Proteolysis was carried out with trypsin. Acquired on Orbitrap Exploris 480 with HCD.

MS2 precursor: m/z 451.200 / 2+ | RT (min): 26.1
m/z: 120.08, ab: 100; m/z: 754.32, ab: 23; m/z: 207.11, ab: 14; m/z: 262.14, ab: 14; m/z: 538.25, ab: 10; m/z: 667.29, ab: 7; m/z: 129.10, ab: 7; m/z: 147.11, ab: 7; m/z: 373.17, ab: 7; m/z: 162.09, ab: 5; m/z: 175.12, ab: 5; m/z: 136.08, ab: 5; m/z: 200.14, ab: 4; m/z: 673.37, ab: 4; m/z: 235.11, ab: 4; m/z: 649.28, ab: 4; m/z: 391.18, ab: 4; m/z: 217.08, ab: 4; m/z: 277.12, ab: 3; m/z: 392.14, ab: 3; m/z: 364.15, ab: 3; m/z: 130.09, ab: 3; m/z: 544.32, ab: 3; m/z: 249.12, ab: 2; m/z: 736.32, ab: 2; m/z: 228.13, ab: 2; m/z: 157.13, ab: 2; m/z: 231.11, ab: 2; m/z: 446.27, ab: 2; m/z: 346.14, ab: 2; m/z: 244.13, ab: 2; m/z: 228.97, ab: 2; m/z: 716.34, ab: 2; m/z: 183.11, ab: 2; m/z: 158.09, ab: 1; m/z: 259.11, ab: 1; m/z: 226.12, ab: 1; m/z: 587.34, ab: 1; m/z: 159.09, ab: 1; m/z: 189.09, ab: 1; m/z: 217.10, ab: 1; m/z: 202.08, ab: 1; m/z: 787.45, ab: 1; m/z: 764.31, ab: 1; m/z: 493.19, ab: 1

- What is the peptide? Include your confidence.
  1) FSEFEDK - 99%

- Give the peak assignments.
  y1+ +K = 147.11, y2+ +D = 262.14, y3+ +E = 391.18, y4+ +F = 538.25, y5+ +E = 667.29, y6+ +S = 754.32, b2+ +FS = 235.11, b3+ +E = 364.15, y1-H2O+ = 129.10, y1-NH3+ = 130.09, y2-H2O+ = 244.13, y3-H2O+ = 373.17, y5-H2O+ = 649.28, y6-H2O+ = 736.32, b3-H2O+ = 346.14, a2+ = 207.11, internal-SE-CO = 189.09, internal-SE = 217.08, internal-EF-CO = 249.12, internal-EF-H2O = 259.11, internal-EF = 277.12, internal-FED = 392.14, internal-SEFE = 493.19, F immonium = 120.08

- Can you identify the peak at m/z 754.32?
  That's y6+ at m/z 754.32, in other words the last 6 residues (SEFEDK), charge 1+.

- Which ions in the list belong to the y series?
  y1, y2, y3, y4, y5 and y6.

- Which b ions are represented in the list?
  b2 and b3.